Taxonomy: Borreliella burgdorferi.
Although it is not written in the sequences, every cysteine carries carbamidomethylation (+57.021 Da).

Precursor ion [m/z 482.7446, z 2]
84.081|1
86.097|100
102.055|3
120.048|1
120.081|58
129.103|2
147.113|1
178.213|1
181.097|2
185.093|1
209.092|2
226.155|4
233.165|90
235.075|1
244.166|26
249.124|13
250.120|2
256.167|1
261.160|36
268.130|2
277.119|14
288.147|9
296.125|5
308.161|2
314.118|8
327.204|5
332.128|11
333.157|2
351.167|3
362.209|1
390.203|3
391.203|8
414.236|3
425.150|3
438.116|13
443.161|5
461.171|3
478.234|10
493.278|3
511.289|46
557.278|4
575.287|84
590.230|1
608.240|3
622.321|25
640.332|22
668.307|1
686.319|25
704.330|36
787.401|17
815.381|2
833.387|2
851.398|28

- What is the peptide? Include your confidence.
  IFEPSM[Oxidation]PK
Estimated probability: 99%

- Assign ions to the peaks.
  L/I immonium (86.097); a2+ (233.165); y5+ (575.287); F immonium (120.081); y5-CH4SO+ (511.289); b2+ (261.160); y6+ (704.330); y7+ (851.398); y2+ (244.166); y6-H2O+ (686.319); y6-CH4SO+ (640.332); y7-CH4SO+ (787.401); int. FE (277.119); int. FE-CO (249.124); int. PSM[Oxidation] (332.128); y4+ (478.234); y5++ (288.147); y3+ (391.203); int. PSM[Oxidation]-H2O (314.118); y3-CH4SO+ (327.204); y2-H2O+ (226.155); y5-H2O+ (557.278); y4-CH4SO+ (414.236); b3+ (390.203); int. EPSM[Oxidation] (461.171); E immonium (102.055); y1-H2O+ (129.103); y7-H2O+ (833.387); y1+ (147.113); int. SM[Oxidation] (235.075); K-NH3 immonium (84.081); a3+ (362.209); int. PS (185.093)

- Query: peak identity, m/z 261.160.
  The peak at m/z 261.160 is assigned to b2+, which represents the first 2 residues (IF), charge 1+.

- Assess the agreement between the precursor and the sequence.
  Against the calculated m/z of 482.7441, the error is +1.1 ppm.

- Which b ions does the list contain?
  b2 and b3.

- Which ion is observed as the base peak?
  What appears at m/z 86.097 is L/I immonium, namely the immonium ion of leucine or isoleucine.